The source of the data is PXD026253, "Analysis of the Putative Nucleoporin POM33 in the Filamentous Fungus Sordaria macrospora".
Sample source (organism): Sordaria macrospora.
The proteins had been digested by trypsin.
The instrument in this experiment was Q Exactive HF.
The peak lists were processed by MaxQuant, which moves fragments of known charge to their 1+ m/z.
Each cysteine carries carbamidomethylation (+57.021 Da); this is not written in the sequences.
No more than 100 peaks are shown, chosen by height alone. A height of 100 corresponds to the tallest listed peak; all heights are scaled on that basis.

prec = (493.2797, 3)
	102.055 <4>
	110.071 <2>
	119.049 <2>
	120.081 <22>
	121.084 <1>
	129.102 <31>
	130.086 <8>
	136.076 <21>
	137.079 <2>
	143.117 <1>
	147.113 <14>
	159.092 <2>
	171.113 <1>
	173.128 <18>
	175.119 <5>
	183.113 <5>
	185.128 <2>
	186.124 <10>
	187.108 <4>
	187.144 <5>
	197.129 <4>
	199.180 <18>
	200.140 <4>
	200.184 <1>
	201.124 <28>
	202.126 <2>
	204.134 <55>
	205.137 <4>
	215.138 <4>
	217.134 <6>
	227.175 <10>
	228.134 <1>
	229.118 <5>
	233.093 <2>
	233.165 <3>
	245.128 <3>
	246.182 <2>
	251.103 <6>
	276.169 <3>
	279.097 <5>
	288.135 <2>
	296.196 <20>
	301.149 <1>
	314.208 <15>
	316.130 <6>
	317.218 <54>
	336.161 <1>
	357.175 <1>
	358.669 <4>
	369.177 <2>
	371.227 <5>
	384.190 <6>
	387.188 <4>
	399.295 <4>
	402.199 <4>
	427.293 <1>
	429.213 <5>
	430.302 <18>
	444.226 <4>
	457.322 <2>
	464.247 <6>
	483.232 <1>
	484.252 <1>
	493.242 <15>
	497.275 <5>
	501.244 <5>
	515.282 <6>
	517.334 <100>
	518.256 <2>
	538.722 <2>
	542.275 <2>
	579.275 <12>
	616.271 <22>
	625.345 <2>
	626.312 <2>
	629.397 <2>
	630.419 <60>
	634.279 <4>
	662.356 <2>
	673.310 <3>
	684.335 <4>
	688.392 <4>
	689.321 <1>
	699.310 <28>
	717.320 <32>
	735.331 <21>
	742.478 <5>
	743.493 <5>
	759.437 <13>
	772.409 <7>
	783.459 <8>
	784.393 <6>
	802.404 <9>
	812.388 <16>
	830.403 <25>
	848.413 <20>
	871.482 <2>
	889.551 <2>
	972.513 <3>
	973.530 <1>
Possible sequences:
1. EGFKGDTLISLIGK, probability 0.99
Modifications: none; Elemental formula: C67H112N16O21; Explained intensity: 71%; From protein: Short-chain dehydrogenase/reductase 3 (SMACR_00403, A0A8S8ZT42); Protein positions: 11-24; Taxon: Sordaria macrospora; Order not fixed by the main ion series: E1-D6
Peak labels: 147.113 [y1], 204.134 [y2], 317.218 [y3], 430.302 [y4], 517.334 [y5], 630.419 [y6], 634.279 [b6], 735.331 [b7], 848.413 [b8], 129.102 [y1-H2O], 130.086 [y1-NH3], 186.124 [y2-H2O], 187.108 [y2-NH3], 316.130 [b3-H2O], 444.226 [b4-H2O], 501.244 [b5-H2O], 616.271 [b6-H2O], 717.320 [b7-H2O], 830.403 [b8-H2O], 102.055 [a1], 143.117 [IG-CO internal], 171.113 [IG internal], 173.128 [IS-CO internal], 183.113 [IS-H2O internal], 187.144 [TL-CO internal], 197.129 [TL-H2O internal], 199.180 [LI-CO internal], 201.124 [IS internal], 215.138 [TL internal], 227.175 [LI internal], 276.169 [FK internal], 296.196 [LIS-H2O internal], 301.149 [KGD internal], 314.208 [LIS internal], 371.227 [SLIG internal], 387.188 [GDTL internal], 402.199 [KGDT internal], 427.293 [LISL internal], 120.081 [imm(F)], 121.084 [imm(F) iso1], 200.184 [LI-CO internal iso1], 202.126 [IS internal iso1], 205.137 [y2 iso1]